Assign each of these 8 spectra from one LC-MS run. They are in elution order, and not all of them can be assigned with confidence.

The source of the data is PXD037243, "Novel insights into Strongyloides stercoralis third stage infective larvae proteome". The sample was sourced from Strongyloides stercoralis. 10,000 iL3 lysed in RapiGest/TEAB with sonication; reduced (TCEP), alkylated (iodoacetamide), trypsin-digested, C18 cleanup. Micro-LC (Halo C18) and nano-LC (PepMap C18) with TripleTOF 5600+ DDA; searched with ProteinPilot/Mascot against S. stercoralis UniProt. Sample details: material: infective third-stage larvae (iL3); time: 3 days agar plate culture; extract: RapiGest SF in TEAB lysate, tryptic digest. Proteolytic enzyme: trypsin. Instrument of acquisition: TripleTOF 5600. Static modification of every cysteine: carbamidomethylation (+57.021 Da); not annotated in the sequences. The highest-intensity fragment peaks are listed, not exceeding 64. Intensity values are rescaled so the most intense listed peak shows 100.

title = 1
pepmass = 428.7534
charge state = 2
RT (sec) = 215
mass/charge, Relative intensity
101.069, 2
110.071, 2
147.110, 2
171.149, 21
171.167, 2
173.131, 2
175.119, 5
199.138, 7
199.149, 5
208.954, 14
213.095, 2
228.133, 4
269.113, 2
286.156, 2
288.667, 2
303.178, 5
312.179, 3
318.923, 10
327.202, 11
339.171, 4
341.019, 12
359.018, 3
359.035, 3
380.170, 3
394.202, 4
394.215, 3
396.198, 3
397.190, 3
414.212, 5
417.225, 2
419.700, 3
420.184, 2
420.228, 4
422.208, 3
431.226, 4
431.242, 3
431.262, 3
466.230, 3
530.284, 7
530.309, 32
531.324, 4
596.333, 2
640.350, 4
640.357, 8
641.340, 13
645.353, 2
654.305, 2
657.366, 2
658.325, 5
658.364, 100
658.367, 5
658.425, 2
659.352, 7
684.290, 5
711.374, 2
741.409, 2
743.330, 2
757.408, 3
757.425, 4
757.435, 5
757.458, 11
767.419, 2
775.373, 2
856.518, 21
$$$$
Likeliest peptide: VVQVQQR
Assignment confidence: firm, 98%
Share of listed intensity explained: 48%; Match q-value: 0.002; Order not shown by the fragments: none
Fragment assignments: 175.119 (y1+), 303.178 (y2+), 431.242 (y3+), 530.309 (y4+), 658.364 (y5+), 757.435 (y6+), 327.202 (b3+), 286.156 (y2-NH3+), 414.212 (y3-NH3+), 641.340 (y5-NH3+), 171.149 (a2+), 228.133 (internal-VQ)

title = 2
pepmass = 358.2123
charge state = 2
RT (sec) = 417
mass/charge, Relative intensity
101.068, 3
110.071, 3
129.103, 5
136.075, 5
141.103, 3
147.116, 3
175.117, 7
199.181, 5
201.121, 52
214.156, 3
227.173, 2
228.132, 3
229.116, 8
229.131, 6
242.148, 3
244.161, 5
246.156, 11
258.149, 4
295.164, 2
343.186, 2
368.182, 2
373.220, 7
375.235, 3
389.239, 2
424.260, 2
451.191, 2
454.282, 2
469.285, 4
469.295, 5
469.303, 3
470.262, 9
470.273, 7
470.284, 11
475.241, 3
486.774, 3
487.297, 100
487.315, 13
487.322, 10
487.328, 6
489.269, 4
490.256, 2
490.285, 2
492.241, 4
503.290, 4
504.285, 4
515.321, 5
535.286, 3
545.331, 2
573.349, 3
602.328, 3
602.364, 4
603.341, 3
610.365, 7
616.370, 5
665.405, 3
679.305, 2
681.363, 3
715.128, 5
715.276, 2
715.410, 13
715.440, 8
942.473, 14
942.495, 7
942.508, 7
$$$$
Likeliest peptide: IDAVAAR
Assignment confidence: speculative, 30%
Fragment assignments: 175.117 (y1+), 246.156 (y2+), 487.297 (y5+), 602.328 (y6+), 229.116 (b2+), 470.262 (b5+), 229.131 (y2-NH3+), 470.273 (y5-NH3+), 201.121 (a2+), 715.410 (p+), 242.148 (internal-AVA)

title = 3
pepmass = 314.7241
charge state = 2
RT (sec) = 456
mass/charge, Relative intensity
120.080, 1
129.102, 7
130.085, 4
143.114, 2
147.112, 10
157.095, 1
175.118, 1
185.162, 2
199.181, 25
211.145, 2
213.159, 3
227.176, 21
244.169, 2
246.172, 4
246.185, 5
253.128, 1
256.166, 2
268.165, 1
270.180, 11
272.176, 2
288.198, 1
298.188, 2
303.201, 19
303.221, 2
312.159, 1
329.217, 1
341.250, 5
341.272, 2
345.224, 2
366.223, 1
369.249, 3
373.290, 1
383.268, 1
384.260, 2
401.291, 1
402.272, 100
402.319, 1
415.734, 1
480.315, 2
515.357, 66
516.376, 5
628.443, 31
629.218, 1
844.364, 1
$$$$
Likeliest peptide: no reliable match

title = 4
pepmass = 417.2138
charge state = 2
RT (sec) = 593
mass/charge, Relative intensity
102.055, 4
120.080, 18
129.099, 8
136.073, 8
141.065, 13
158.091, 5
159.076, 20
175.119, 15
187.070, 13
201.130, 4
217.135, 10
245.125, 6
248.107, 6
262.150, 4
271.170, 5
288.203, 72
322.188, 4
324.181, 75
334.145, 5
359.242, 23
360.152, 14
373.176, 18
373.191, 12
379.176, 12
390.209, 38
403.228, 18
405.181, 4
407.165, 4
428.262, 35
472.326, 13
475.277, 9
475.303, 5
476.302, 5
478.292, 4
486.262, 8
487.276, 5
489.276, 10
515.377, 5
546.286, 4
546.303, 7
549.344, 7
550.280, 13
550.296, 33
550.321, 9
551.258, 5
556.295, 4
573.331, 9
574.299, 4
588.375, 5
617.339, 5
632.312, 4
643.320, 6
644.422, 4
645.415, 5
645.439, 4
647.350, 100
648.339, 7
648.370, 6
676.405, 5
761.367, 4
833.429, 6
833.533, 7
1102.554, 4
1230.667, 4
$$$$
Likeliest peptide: GEPFDIR
Assignment confidence: good, 85%
Share of listed intensity explained: 48%; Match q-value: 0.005; Order not shown by the fragments: G1-E2
Fragment assignments: 175.119 (y1+), 288.203 (y2+), 403.228 (y3+), 550.296 (y4+), 647.350 (y5+), 324.181 (y5++), 187.070 (b2+), 158.091 (y1-NH3+), 159.076 (a2+), 360.152 (internal-PFD), 102.055 (immonium E), 120.080 (immonium F)

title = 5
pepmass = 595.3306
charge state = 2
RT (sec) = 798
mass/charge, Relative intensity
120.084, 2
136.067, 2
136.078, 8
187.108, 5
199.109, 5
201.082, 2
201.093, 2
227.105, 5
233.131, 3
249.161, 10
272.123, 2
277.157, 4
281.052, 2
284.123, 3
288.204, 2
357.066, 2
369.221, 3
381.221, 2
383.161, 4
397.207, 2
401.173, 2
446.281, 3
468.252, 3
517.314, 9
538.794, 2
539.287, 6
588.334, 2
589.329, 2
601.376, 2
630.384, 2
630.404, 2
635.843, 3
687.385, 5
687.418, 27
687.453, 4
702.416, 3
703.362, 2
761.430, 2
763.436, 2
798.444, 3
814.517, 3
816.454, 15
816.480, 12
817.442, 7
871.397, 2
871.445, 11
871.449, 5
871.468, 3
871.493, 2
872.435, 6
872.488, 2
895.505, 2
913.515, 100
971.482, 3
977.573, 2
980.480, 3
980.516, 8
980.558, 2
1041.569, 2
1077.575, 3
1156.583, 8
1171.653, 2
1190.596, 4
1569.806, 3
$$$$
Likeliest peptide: LYPEGLASLAR
Assignment confidence: good, 95%
Share of listed intensity explained: 55%; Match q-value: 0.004; Protein match: V-type proton ATPase subunit (A0A0K0E1F2); Order not shown by the fragments: S8-R11
Fragment assignments: 446.281 (y4+), 517.314 (y5+), 630.384 (y6+), 687.418 (y7+), 816.454 (y8+), 913.515 (y9+), 538.794 (y10++), 277.157 (b2+), 798.444 (y8-H2O+), 895.505 (y9-H2O+), 249.161 (a2+), 199.109 (internal-PE-CO), 227.105 (internal-PE), 284.123 (internal-PEG), 397.207 (internal-PEGL), 136.078 (immonium Y)

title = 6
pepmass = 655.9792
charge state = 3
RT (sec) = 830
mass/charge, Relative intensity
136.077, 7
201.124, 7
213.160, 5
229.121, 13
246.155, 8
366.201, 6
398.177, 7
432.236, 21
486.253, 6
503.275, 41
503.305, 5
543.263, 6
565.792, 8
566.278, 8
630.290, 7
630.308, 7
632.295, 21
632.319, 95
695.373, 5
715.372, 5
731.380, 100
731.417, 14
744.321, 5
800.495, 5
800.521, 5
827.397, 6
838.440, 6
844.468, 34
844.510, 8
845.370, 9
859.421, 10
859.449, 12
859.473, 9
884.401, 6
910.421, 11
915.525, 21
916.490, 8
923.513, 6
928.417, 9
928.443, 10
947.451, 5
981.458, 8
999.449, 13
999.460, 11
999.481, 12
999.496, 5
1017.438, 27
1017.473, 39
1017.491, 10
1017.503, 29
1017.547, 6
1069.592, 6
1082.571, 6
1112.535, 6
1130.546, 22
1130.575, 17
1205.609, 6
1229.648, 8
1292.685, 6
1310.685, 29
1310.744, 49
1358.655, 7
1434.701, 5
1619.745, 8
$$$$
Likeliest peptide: no confident match

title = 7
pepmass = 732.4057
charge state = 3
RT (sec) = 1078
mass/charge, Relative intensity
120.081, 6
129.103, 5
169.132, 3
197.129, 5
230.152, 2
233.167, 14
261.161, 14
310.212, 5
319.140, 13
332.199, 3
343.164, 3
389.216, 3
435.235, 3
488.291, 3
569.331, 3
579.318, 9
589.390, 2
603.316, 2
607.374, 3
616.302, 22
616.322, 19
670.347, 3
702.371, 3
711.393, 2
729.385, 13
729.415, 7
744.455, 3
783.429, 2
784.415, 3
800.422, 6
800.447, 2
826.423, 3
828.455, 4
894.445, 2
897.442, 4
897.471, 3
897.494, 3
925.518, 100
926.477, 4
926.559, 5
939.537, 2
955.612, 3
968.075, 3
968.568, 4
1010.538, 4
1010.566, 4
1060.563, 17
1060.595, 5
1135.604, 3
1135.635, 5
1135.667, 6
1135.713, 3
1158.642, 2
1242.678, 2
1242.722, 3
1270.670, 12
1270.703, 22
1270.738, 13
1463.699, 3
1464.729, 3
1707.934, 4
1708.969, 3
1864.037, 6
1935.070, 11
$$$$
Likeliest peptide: no peptide assigned

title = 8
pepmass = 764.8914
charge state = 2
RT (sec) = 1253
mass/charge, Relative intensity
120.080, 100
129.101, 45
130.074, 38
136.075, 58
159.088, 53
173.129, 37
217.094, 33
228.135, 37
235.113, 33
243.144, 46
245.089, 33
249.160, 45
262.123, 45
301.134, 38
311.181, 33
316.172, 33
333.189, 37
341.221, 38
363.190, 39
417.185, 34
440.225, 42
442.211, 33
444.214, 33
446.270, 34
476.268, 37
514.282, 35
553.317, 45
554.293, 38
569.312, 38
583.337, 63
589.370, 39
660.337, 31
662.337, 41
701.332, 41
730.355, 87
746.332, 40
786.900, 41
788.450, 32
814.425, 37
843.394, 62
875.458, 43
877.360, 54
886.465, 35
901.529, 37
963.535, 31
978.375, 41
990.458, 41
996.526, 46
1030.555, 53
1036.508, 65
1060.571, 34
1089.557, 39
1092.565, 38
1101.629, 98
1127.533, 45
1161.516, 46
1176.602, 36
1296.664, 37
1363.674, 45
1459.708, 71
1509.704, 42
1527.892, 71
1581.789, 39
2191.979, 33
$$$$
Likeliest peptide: no reliable match